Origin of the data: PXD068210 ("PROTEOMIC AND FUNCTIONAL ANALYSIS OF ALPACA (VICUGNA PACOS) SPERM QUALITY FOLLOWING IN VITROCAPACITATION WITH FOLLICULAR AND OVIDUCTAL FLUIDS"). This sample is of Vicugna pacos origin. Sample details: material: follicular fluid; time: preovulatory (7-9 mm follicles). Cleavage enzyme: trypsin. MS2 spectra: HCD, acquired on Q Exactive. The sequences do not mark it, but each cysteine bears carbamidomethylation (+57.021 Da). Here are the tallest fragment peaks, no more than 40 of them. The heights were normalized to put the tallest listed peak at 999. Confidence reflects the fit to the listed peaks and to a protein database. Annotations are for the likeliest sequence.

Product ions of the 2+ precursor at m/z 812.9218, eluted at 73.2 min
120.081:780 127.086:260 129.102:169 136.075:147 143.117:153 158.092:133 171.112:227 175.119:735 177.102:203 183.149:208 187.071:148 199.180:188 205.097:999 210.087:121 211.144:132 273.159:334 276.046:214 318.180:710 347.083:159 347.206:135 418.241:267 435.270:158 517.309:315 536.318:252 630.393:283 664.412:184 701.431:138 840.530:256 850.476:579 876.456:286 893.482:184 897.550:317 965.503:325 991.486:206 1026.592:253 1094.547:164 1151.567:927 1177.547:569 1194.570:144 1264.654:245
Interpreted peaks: -
Rank 1: unidentified
Measured neutral mass: 1623.829 Da